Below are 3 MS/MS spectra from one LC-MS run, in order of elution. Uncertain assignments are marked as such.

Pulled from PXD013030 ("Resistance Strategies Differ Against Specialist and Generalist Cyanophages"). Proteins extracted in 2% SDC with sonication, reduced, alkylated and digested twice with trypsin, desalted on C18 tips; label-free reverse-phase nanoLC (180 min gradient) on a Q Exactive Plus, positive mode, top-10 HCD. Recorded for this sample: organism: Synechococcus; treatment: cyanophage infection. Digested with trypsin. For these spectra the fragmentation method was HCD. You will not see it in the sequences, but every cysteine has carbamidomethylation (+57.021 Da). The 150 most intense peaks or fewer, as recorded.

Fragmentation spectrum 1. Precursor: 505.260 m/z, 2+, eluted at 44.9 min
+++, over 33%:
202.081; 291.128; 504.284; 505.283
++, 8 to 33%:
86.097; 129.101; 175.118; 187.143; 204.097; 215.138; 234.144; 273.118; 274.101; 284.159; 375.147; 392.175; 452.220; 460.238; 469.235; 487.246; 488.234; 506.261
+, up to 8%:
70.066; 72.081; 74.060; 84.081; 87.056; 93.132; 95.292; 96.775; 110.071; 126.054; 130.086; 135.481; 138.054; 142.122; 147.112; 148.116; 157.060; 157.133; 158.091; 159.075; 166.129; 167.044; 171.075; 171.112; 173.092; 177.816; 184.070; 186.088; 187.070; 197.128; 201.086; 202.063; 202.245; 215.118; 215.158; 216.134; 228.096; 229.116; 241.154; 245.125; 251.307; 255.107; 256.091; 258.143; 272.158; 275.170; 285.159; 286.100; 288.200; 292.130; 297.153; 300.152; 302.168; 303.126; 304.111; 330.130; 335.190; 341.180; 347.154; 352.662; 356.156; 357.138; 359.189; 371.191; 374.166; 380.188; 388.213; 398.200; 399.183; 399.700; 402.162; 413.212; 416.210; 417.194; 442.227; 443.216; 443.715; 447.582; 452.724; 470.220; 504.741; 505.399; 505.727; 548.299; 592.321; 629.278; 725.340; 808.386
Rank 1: unidentified

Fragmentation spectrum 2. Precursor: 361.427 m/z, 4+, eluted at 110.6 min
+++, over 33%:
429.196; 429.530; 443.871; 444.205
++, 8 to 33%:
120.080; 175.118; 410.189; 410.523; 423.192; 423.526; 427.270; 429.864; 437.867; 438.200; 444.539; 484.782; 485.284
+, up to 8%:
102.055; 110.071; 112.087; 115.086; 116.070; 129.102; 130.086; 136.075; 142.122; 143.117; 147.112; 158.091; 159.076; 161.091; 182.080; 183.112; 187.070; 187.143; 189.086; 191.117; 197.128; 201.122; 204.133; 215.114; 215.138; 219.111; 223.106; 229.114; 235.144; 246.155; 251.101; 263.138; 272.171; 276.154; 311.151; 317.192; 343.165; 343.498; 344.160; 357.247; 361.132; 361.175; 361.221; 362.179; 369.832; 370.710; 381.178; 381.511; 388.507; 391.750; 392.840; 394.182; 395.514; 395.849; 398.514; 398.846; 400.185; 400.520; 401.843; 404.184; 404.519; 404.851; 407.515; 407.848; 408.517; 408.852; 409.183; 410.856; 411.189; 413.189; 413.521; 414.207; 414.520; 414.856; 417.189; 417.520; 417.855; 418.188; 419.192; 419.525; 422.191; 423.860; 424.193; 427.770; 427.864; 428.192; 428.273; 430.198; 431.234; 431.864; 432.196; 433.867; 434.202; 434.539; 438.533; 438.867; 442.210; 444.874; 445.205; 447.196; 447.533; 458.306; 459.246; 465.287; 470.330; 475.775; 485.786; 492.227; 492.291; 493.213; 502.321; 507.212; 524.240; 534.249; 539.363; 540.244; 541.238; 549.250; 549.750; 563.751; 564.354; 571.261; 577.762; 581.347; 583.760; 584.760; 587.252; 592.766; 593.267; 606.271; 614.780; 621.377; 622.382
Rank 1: no reliable match

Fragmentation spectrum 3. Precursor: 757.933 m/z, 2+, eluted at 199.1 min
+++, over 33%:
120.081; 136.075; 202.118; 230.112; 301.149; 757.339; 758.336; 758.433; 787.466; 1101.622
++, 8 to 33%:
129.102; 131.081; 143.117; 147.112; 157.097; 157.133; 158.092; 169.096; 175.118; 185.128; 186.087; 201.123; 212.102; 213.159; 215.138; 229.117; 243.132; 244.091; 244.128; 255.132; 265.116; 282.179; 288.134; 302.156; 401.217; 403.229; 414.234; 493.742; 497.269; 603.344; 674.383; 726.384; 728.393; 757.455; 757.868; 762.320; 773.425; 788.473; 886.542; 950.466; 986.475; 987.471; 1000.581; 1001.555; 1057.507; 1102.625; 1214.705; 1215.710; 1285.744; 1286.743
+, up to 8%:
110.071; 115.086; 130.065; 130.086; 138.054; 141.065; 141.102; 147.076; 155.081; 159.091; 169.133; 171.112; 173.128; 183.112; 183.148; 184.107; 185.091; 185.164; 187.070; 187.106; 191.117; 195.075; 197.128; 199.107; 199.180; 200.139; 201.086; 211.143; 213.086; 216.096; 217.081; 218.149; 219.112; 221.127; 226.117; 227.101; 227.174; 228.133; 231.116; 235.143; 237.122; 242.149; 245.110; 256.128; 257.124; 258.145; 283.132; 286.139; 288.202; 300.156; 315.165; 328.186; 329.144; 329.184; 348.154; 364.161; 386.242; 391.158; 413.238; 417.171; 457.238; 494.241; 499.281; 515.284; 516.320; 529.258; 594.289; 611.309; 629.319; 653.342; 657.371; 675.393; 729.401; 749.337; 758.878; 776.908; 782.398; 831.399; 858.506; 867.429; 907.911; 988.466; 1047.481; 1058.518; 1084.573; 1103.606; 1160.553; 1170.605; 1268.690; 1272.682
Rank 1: none found